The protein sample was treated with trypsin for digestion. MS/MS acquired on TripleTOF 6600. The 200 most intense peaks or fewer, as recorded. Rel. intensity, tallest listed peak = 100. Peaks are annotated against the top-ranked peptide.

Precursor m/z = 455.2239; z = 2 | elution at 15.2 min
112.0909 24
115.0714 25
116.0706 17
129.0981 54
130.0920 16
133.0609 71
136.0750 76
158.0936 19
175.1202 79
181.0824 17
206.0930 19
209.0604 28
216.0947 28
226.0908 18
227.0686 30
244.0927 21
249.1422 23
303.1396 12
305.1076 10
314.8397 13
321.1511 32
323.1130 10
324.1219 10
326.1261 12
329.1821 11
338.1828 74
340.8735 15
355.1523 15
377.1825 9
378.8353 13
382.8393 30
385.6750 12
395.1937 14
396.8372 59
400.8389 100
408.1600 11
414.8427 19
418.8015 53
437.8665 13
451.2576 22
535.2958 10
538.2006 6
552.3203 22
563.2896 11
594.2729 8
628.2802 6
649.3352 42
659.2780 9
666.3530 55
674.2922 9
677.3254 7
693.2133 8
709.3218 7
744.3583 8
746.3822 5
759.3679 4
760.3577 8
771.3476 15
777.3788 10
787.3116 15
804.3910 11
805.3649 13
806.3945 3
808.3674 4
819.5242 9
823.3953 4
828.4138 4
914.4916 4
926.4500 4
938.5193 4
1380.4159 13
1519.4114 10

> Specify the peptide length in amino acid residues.
The peptide is 7 residues long.

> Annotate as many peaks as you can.
immonium Y at 136.0750; y1-NH3 at 158.0936; y1 at 175.1202; a2 at 216.0947; b2-NH3 at 227.0686; b2 at 244.0927; y2-NH3 at 321.1511; internal-NTI at 329.1821; y2 at 338.1828; y3 at 451.2576; y4-NH3 at 535.2958; y4 at 552.3203; y5-NH3 at 649.3352; y5 at 666.3530; y6-NH3 at 777.3788

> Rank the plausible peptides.
DQNTIYR [99%]

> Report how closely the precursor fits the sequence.
Calculated m/z 455.2249 implies an error of -2.1 ppm.